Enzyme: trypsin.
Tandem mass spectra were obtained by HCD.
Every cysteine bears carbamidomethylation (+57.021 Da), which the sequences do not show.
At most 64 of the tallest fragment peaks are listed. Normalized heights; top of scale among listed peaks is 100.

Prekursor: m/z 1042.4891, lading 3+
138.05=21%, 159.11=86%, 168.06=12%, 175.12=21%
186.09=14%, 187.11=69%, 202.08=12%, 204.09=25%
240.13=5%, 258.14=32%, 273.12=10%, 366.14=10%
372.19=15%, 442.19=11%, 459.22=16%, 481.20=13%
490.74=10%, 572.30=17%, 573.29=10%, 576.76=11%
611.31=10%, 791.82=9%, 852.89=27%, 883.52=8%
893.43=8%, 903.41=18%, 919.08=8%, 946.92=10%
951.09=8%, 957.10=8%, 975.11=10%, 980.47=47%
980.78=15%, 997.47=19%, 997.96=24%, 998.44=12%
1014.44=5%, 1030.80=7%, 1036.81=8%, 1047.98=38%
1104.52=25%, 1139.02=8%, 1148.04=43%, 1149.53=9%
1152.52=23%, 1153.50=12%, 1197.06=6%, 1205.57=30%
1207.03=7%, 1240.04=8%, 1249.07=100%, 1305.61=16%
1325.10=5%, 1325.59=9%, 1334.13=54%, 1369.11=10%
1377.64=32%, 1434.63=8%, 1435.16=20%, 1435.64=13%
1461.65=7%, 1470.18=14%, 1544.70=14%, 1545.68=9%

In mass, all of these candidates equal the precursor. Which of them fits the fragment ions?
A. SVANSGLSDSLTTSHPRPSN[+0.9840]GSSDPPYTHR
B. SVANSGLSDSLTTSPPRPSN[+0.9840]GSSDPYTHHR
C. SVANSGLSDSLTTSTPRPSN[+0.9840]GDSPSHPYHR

C fits best.

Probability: 0.99
Peak identities:
- a2, 159.11
- y1, 175.12
- AN internal, 186.09
- b2, 187.11
- NS internal, 202.08
- b3-H2O, 240.13
- b3, 258.14
- ANS internal, 273.12
- b4, 372.19
- b5-NH3, 442.19
- b5, 459.22
- y8²⁺, 490.74
- y4, 572.30
- y10²⁺, 576.76
- b7-H2O, 611.31
- y15²⁺, 852.89
- y7, 893.43
- y16²⁺, 903.41
- y17²⁺, 946.92
- y8, 980.47
- y18²⁺, 997.47
- prec-NH3³⁺, 1036.81
- y19²⁺, 1047.98
- y20²⁺, 1104.52
- y21-H2O²⁺, 1139.02
- y21²⁺, 1148.04
- y10, 1152.52
- y22-NH3²⁺, 1197.06
- y22²⁺, 1205.57
- y23²⁺, 1249.07
- y24²⁺, 1305.61
- y25-H2O²⁺, 1325.10
- y25-NH3²⁺, 1325.59
- y25²⁺, 1334.13
- y26-NH3²⁺, 1369.11
- y26²⁺, 1377.64
- y28-NH3²⁺, 1461.65
- y28²⁺, 1470.18